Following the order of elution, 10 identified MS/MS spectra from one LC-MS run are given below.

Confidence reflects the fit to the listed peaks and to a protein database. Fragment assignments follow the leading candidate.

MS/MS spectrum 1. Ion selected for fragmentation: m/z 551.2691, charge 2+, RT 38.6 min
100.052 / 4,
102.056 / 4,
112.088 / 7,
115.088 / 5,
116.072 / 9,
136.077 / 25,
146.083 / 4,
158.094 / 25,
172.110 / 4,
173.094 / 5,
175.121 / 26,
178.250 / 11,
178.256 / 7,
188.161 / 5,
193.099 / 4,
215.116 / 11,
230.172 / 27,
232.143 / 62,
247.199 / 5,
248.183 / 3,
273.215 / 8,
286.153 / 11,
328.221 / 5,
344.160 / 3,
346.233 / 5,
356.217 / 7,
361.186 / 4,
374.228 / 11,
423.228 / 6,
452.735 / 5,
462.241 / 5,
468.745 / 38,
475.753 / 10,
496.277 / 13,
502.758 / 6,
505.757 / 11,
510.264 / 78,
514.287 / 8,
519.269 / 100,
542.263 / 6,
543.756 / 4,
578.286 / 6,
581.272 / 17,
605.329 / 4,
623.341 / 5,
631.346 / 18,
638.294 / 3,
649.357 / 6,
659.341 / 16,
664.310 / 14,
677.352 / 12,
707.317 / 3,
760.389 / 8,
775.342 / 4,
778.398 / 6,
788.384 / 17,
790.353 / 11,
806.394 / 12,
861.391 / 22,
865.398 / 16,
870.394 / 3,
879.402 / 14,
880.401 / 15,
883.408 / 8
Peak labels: y1 +R 175.12, y2 +G 232.14, y3 +E 361.19, y5 +GY 581.27, b3 +[TMT6plex]-QM[Dioxidation]G 578.29, b5 +YE 870.39, y1-NH3 158.09, y2-NH3 215.12, y3-NH3 344.16, precursor-H2O++ 542.26, Imm-E 102.06, Imm-R-NH3 112.09, Imm-Y 136.08, cleaved tag 230.17
Rank 1: [TMT6plex]-QM[Dioxidation]GYEGR
Probability: 90%
Other candidates: -
Calculated mass: 1100.5123 Da; Measured neutral mass: 1100.524 Da

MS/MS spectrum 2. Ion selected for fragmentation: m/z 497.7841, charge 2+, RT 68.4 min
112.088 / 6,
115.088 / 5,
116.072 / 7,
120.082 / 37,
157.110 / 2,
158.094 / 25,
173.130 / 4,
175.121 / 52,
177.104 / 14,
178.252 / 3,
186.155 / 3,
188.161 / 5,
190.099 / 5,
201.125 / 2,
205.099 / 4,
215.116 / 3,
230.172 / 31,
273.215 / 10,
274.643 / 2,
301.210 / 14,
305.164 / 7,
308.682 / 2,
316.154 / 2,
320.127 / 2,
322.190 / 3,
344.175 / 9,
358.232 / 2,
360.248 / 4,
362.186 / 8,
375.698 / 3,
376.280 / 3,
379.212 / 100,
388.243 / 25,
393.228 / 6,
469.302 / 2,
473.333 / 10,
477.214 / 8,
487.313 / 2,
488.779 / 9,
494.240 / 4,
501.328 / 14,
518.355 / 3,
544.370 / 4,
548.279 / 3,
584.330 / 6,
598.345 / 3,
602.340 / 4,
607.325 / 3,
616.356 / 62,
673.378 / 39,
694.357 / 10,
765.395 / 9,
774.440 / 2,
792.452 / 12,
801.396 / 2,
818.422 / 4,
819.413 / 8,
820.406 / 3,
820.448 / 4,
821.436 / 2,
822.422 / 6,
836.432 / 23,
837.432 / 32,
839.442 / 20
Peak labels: y1 +R 175.12, y2 +F 322.19, y3 +G 379.21, y4 +D 494.24, y5 +I 607.33, y6 +S 694.36, b1 +[TMT6plex]-A 301.21, b2 +S 388.24, b3 +I 501.33, b4 +D 616.36, b5 +G 673.38, b6 +F 820.45, y1-H2O 157.11, y1-NH3 158.09, y2-NH3 305.16, y3-NH3 362.19, y4-NH3 477.21, b4-H2O 598.35, a1 273.22, a2 360.25, a3 473.33, a6 792.45, precursor-H2O++ 488.78, int. SI-CO 173.13, int. GF-CO 177.10, int. SI 201.13, int. GF 205.10, int. SID 316.15, int. DGF 320.13, Imm-R-NH3 112.09, Imm-F 120.08, cleaved tag 230.17
Rank 1: [TMT6plex]-ASIDGFR
Probability: 99%
Other candidates: -
Calculated mass: 993.5446 Da; Measured neutral mass: 993.554 Da

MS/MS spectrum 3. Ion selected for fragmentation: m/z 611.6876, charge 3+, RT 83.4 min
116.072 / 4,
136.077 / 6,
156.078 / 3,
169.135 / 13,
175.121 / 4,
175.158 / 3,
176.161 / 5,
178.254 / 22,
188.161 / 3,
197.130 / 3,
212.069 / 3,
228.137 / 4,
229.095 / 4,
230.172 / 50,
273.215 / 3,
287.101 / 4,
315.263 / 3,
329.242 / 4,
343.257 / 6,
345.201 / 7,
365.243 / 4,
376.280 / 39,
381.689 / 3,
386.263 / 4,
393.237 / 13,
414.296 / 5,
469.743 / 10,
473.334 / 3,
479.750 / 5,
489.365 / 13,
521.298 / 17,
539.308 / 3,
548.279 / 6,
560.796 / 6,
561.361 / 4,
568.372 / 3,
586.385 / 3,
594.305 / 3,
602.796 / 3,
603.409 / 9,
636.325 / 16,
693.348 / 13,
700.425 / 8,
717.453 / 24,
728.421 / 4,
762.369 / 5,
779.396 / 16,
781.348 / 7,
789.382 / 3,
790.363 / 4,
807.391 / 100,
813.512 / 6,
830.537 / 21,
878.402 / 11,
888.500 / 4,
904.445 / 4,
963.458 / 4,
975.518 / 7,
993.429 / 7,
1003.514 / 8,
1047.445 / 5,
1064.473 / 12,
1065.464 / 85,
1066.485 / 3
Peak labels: y1 +K[TMT6plex] 376.28, y2 +I 489.37, y3 +N 603.41, y4 +N 717.45, y5 +I 830.54, b1 +[TMT6plex]-Y 393.24, b2 +Q 521.30, b3 +N[Deamidated] 636.33, b4 +G 693.35, b5 +N 807.39, b6 +P 904.45, b7 +V 1003.51, y3-NH3 586.39, y4-NH3 700.43, y5-NH3 813.51, b5-H2O 789.38, b5-NH3 790.36, a1 365.24, a5 779.40, a7 975.52, int. PV-CO 169.14, int. PV 197.13, int. IN 228.14, int. NN 229.10, int. N[Deamidated]GN 287.10, Imm-Y 136.08, cleaved tag 230.17
Rank 1: [TMT6plex]-YQN[Deamidated]GNPVINNIK[TMT6plex]
Probability: 99%
Other candidates: -
Calculated mass: 1832.0198 Da; Measured neutral mass: 1832.041 Da

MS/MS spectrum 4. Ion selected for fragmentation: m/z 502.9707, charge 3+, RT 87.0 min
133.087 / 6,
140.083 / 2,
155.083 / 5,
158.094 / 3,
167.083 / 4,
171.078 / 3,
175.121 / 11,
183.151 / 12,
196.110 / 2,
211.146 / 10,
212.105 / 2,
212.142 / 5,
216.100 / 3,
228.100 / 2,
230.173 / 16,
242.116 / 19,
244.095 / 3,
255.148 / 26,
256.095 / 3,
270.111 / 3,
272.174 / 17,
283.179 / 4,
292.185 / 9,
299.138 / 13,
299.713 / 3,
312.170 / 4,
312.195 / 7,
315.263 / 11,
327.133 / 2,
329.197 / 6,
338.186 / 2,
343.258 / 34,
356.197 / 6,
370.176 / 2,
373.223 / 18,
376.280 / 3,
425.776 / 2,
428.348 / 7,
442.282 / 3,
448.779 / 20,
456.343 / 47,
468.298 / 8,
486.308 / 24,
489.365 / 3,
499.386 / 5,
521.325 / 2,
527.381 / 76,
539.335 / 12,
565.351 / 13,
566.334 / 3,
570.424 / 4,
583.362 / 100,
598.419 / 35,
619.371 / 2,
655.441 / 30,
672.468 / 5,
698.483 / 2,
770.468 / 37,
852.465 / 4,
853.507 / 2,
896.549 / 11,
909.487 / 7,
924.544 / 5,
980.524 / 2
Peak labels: y1 +R 175.12, y2 +P 272.17, y3 +T 373.22, y4 +L 486.31, y5 +P 583.36, y5++ 292.19, y8 +DT[Dehydrated]A 852.47, y9 +G 909.49, y10 +A 980.52, b1 +[TMT6plex]-L 343.26, b2 +I 456.34, b3 +A 527.38, b4 +A 598.42, b5 +G 655.44, b6 +D 770.47, b7 +T[Dehydrated] 853.51, b8 +A 924.54, y1-NH3 158.09, y2-NH3 255.15, y3-NH3 356.20, y4-H2O 468.30, y5-H2O 565.35, y5-NH3 566.33, y5-H2O++ 283.18, a1 315.26, a2 428.35, a3 499.39, a4 570.42, a8 896.55, int. T[Dehydrated]A 155.08, int. PL-CO 183.15, int. PL 211.15, int. AGD 244.10, int. GDT[Dehydrated] 256.10, int. DT[Dehydrated]A 270.11, int. PLT 312.20, int. AGDT[Dehydrated] 327.13, cleaved tag 230.17
Rank 1: [TMT6plex]-LIAAGDT[Dehydrated]APLTPR
Probability: 85%
Other candidates: -
Calculated mass: 1505.8769 Da; Measured neutral mass: 1505.890 Da

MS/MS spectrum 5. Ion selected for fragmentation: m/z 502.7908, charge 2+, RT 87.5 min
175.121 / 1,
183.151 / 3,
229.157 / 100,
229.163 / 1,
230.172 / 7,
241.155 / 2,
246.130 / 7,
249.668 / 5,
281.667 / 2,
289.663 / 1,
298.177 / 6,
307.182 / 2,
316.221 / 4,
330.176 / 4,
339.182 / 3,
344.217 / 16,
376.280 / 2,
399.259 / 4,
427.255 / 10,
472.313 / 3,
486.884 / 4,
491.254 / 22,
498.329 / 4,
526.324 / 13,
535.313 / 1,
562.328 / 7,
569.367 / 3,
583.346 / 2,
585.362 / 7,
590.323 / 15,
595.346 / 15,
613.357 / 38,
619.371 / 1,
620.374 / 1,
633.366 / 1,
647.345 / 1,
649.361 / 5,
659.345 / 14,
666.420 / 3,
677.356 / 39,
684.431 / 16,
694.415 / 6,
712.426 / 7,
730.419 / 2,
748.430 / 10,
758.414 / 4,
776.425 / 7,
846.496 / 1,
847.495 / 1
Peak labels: y2 +PL 229.16, b1 +[TMT6plex]-N 344.22, b2 +M[Oxidation] 491.25, b3 +V 590.32, b4 +S 677.36, b5 +V 776.43, b2-CH4SO 427.26, b3-CH4SO 526.32, b4-CH4SO 613.36, b4-H2O 659.35, b5-CH4SO 712.43, b5-H2O 758.41, a1 316.22, a3 562.33, a4 649.36, a5 748.43, cleaved tag 230.17
Rank 1: [TMT6plex]-NM[Oxidation]VSVPL
Probability: 98%
Other candidates: -
Calculated mass: 1003.5575 Da; Measured neutral mass: 1003.567 Da

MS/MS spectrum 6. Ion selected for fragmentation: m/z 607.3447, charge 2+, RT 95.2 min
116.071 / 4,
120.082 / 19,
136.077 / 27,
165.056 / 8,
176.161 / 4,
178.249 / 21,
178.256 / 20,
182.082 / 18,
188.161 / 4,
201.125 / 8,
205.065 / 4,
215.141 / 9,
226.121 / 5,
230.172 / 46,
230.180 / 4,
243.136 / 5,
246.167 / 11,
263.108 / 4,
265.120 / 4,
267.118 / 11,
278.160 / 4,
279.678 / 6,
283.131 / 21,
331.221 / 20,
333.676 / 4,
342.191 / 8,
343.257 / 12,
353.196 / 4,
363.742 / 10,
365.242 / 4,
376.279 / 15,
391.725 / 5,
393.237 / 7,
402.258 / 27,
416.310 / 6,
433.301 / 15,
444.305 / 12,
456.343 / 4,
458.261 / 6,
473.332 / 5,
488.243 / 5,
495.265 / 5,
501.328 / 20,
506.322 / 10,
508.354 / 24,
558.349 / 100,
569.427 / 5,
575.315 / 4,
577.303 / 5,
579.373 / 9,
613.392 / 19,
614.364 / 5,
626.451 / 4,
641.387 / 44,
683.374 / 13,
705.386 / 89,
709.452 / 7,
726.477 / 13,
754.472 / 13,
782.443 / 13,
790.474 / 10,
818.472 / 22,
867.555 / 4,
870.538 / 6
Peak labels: y1 +Y 182.08, y2 +T 283.13, b1 +[TMT6plex]-T 331.22, b2 +A 402.26, b3 +V 501.33, b4 +G 558.35, b5 +M[Oxidation] 705.39, b6 +I 818.47, y2-H2O 265.12, b5-CH4SO 641.39, b6-CH4SO 754.47, b7-CH4SO 867.56, a3 473.33, a6 790.47, int. GM[Oxidation] 205.07, int. IT 215.14, Imm-Y 136.08, cleaved tag 230.17
Rank 1: [TMT6plex]-TAVGM[Oxidation]IITY
Probability: 99%
Other candidates: -
Calculated mass: 1212.6627 Da; Measured neutral mass: 1212.675 Da

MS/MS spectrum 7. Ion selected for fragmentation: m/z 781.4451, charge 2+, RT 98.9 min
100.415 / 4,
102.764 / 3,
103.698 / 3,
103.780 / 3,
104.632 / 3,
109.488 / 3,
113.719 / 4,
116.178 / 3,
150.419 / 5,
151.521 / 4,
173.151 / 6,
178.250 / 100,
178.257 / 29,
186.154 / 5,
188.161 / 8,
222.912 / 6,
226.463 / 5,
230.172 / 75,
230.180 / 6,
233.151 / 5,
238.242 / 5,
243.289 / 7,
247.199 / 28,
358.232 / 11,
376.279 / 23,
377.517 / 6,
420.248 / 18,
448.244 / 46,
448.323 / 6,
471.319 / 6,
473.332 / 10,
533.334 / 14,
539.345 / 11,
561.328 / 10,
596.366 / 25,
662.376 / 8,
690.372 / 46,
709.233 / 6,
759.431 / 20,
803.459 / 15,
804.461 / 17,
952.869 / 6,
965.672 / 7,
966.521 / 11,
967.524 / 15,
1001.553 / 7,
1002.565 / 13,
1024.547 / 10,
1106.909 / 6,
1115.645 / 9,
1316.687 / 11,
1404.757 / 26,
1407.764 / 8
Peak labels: y1 +K[TMT6plex] 376.28, y2 +Y 539.35, y3 +G 596.37, y4 +Y 759.43, y6 +EL 1001.55, b1 +[TMT6plex]-W[Dioxidation] 448.24, b2 +I 561.33, b3 +E 690.37, b4 +L 803.46, b5 +Y 966.52, a1 420.25, a2 533.33, a3 662.38, cleaved tag 230.17
Rank 1: [TMT6plex]-W[Dioxidation]IELYGYK[TMT6plex]
Probability: 90%
Other candidates: -
Calculated mass: 1560.8594 Da; Measured neutral mass: 1560.876 Da

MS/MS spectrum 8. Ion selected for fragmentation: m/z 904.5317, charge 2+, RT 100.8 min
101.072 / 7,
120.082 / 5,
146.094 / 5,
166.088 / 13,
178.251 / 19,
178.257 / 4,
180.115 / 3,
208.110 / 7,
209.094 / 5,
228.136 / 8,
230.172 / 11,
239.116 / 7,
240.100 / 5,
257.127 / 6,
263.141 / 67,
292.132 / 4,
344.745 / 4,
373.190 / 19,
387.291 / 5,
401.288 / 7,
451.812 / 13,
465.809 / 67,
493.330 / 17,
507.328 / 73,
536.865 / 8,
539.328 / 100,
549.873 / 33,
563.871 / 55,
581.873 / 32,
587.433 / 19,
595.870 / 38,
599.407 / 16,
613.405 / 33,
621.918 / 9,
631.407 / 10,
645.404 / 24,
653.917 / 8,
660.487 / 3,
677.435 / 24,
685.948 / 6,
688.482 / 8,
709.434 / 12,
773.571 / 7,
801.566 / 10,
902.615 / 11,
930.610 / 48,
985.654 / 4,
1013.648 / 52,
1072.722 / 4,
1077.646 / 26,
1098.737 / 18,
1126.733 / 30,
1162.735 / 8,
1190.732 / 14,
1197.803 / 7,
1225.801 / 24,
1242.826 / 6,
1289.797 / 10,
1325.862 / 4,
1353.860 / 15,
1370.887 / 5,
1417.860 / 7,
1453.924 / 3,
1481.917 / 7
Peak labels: y1 +F 166.09, y2 +P 263.14, b1 +[TMT6plex]-K[TMT6plex] 587.43, b2 +T 688.48, b3 +L 801.57, b4 +E 930.61, b5 +M[Oxidation] 1077.65, b5++ 539.33, b6 +I 1190.73, b6++ 595.87, b7 +V 1289.80, b7++ 645.40, b8 +Q 1417.86, b8++ 709.43, y3-H2O 373.19, b5-CH4SO 1013.65, b6-CH4SO 1126.73, b7-CH4SO 1225.80, b8-CH4SO 1353.86, b9-CH4SO 1481.92, a2 660.49, a3 773.57, a4 902.62, a6 1162.74, Imm-Q 101.07, Imm-F 120.08, cleaved tag 230.17
Rank 1: [TMT6plex]-K[TMT6plex]TLEM[Oxidation]IVQQPF
Probability: 99%
Other candidates: -
Calculated mass: 1807.0319 Da; Measured neutral mass: 1807.049 Da

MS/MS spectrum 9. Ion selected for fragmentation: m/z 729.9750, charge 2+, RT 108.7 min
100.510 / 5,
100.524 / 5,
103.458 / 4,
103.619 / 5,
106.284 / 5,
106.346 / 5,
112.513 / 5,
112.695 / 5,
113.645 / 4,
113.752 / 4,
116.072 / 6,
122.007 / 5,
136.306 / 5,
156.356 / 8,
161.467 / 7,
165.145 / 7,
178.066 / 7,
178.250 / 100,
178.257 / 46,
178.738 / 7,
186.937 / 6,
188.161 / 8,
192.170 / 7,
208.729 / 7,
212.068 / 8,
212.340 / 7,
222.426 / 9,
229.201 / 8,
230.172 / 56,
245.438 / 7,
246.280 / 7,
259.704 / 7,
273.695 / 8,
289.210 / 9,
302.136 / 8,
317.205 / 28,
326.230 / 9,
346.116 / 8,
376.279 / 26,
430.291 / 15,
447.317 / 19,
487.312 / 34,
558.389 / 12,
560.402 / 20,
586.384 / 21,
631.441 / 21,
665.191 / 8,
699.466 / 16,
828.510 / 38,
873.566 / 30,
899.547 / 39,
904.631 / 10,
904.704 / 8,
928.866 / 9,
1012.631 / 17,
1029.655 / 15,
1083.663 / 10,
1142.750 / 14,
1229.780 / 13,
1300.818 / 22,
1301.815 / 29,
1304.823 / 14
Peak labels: y1 +K[TMT6plex] 376.28, y2 +A 447.32, y3 +L 560.40, y4 +A 631.44, y6 +LE 873.57, y8 +GV 1029.66, y9 +L 1142.75, b1 +[TMT6plex]-S 317.21, b2 +L 430.29, b3 +G 487.31, b4 +V 586.38, b5 +L 699.47, b6 +E 828.51, b7 +A 899.55, b8 +L 1012.63, b9 +A 1083.66, a1 289.21, a4 558.39, cleaved tag 230.17
Rank 1: [TMT6plex]-SLGVLEALAK[TMT6plex]
Probability: 99%
Other candidates: -
Calculated mass: 1457.9223 Da; Measured neutral mass: 1457.935 Da

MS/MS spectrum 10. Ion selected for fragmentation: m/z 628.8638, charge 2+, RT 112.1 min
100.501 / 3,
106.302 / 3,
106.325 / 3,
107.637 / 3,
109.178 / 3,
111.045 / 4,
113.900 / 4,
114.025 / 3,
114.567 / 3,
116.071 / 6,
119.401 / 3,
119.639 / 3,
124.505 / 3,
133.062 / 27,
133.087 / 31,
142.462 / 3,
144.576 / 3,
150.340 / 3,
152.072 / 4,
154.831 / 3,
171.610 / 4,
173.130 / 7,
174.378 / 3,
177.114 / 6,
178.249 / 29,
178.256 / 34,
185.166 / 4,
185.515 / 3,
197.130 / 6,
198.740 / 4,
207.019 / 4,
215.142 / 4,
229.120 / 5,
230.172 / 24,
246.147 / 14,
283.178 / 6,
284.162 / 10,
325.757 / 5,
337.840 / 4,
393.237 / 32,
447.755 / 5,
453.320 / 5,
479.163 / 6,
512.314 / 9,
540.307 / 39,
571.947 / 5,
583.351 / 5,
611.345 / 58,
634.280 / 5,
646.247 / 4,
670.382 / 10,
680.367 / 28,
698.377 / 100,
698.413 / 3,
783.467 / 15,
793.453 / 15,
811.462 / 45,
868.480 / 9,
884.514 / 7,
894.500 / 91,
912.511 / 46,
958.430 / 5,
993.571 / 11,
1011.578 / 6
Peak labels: y1 +N 133.06, y2 +I 246.15, b1 +[TMT6plex]-Y 393.24, b2 +F 540.31, b3 +A 611.35, b4 +S 698.38, b5 +L 811.46, b6 +T 912.51, b7 +V 1011.58, y2-NH3 229.12, b4-H2O 680.37, b5-H2O 793.45, b6-H2O 894.50, b7-H2O 993.57, a2 512.31, a3 583.35, a4 670.38, a5 783.47, a6 884.51, int. LT-H2O 197.13, int. LT 215.14, cleaved tag 230.17
Rank 1: [TMT6plex]-YFASLTVIN
Probability: 99%
Other candidates: -
Calculated mass: 1255.7015 Da; Measured neutral mass: 1255.713 Da

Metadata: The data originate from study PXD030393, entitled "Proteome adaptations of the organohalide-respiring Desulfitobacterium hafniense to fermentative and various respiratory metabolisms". Species of origin: Desulfitobacterium hafniense DCB-2. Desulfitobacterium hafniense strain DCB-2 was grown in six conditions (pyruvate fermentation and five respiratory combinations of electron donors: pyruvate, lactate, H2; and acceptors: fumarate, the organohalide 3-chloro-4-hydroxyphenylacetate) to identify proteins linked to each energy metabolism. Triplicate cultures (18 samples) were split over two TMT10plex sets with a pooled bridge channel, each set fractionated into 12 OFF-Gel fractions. Sample details: strain: DCB-2; material: cells; extract: OFF-Gel peptide fraction; fraction: 06. Protease used: trypsin. Precursors were fragmented using HCD; instrument: Orbitrap Fusion Lumos.